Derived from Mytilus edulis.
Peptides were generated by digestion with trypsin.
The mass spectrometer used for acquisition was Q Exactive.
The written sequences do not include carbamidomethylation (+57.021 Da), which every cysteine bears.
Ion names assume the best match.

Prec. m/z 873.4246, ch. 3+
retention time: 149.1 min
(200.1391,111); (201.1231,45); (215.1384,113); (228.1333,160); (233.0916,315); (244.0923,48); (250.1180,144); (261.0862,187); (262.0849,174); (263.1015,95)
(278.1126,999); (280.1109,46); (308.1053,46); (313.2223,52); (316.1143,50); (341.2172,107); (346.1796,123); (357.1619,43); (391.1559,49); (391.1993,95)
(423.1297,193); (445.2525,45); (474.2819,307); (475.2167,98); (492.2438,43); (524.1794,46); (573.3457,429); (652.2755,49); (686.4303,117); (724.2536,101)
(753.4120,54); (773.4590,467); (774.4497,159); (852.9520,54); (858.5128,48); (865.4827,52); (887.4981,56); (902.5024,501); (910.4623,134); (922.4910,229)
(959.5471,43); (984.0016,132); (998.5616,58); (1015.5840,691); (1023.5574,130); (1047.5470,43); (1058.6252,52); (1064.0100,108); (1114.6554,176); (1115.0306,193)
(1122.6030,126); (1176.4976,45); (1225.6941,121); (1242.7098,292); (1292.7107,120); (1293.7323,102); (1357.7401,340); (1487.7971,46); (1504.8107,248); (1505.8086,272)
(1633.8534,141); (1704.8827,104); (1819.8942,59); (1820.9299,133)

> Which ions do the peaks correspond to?
int(NI-CO) (200.1391) | int(SI) (201.1231) | int(IT) (215.1384) | int(NI) (228.1333) | int(DQ) (244.0923) | a2 (250.1180) | b2-NH3 (261.0862) | int(TC) (262.0849) | int(FD) (263.1015) | b2 (278.1126) | int(CF-CO) (280.1109) | int(CF) (308.1053) | int(DAE) (316.1143) | int(QVL) (341.2172) | b3 (391.1993) | int(CFD) (423.1297) | y4 (474.2819) | b4-NH3 (475.2167) | b4 (492.2438) | int(TCFD) (524.1794) | y5 (573.3457) | b5 (652.2755) | y6 (686.4303) | y7 (773.4590) | y15++ (852.9520) | y8 (902.5024) | y16++ (910.4623) | y17++ (984.0016) | y9-NH3 (998.5616) | y9 (1015.5840) | y18++ (1064.0100) | y10 (1114.6554) | y11-NH3 (1225.6941) | y11 (1242.7098) | y12 (1357.7401) | y13-NH3 (1487.7971) | y13 (1504.8107) | y13 M+1 (1505.8086) | y14 (1633.8534) | y15 (1704.8827)

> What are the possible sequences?
YNITCFDAEFDQVLESIVGNRK
Reliability: 0.99
Next best: none